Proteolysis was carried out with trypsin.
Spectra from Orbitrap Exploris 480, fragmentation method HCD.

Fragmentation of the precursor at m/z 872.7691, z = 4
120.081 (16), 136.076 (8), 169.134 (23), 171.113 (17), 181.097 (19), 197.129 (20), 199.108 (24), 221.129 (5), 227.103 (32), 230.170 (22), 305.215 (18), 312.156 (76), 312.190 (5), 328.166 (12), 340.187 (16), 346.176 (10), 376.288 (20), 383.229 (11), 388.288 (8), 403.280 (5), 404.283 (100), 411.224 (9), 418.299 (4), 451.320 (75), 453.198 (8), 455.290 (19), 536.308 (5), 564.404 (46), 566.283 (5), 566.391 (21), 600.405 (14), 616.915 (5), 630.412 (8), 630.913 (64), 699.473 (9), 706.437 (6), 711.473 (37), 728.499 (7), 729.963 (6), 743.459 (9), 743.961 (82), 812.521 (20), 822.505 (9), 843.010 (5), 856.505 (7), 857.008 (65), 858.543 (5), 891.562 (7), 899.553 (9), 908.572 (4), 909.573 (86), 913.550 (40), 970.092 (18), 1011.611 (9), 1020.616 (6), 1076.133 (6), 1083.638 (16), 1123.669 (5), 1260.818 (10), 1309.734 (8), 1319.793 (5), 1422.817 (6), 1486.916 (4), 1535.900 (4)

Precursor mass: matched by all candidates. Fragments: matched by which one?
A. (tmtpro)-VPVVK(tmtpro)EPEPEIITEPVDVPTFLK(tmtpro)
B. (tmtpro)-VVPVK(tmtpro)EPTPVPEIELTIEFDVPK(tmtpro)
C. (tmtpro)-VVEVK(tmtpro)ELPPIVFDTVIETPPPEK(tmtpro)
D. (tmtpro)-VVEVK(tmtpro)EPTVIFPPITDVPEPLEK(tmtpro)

A
The b and y ion matches total 20 for A, 8 for B, 2 for C and 2 for D.

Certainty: 99%
What each peak is: {"120.08": "immonium F", "169.13": "int. PV-CO", "171.11": "int. PT-CO", "181.10": "int. PT-H2O", "197.13": "int. PV", "199.11": "int. PT", "227.10": "int. EP", "305.22": "intact tag", "312.16": "int. PVD", "328.17": "int. PTF-H2O", "340.19": "int. PEI", "346.18": "int. PTF", "376.29": "a(1)", "404.28": "b(1)", "411.22": "int. PVDV", "451.32": "y(1)", "453.20": "int. EPEP", "455.29": "y(5)²⁺", "564.40": "y(2)", "566.28": "int. PEPEI", "566.39": "b(5)²⁺", "600.41": "b(3)", "630.91": "b(6)²⁺", "699.47": "b(4)", "711.47": "y(3)", "728.50": "int. PVVK(tmtpro)", "743.96": "b(8)²⁺", "812.52": "y(4)", "857.01": "b(10)²⁺", "891.56": "y(5)-H2O", "909.57": "y(5)", "913.55": "b(11)²⁺", "970.09": "b(12)²⁺", "1011.61": "b(13)-H2O²⁺", "1020.62": "b(13)²⁺", "1076.13": "b(14)-H2O²⁺", "1123.67": "y(7)", "1260.82": "b(6)", "1319.79": "y(9)", "1486.92": "b(8)"}